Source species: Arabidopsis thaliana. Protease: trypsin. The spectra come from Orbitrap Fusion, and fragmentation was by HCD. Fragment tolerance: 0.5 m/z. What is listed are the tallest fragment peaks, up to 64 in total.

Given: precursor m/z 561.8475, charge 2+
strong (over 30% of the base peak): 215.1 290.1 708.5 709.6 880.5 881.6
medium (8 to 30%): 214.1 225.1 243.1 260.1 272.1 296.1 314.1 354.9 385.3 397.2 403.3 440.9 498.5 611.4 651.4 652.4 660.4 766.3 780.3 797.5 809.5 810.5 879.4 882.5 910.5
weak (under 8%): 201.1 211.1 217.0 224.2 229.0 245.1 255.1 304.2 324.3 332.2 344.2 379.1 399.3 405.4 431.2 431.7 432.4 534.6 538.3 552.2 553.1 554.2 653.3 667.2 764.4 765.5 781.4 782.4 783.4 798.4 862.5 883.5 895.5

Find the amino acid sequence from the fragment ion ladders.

The neutral mass is 1121.680 Da for the 2+ precursor at m/z 561.8475.

For the y series, read from the C-terminus and start from water plus a proton (19.018):
y2 272.1: +253.1 = a mass that would fit P + R
y3 385.3: +113.2 = L/I
y4 498.5: +113.2 = L/I
y5 611.4: +112.9 = L/I
y6 708.5: +97.1 = P
y7 809.5: +101.0 = T
y8 880.5: +71.0 = A
Subtracting the last y ion from MH+: 242.2 = a mass that would fit E + L/I, or K/Q + N

b ions, from the N-terminus, starting at a proton (1.007):
b2 243.1: +242.1 = a mass that would fit E + L/I, or K/Q + N
b3 314.1: +71.0 = A

These steps get as far as <242.1>ATPLLL<253.1>, leaving the gaps open. Any L could be I.

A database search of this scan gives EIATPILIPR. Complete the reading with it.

EI accounts for the 242.1 gap (calc. 242.127).
PR accounts for the 253.1 gap (calc. 253.154).
The whole peptide comes to 1121.681 Da, against 1121.680 measured.

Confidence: firm, 99%
Marked peaks:
- 272.1: y2
- 385.3: y3
- 498.5: y4
- 611.4: y5
- 708.5: y6
- 354.9: y6^2+
- 809.5: y7
- 880.5: y8
- 440.9: y8^2+
- 243.1: b2
- 314.1: b3
- 255.1: y2-NH3
- 862.5: y8-H2O
- 225.1: b2-H2O
- 296.1: b3-H2O
- 397.2: b4-H2O
- 215.1: a2
- 709.6: y6 13C
- 810.5: y7 13C
- 881.6: y8 13C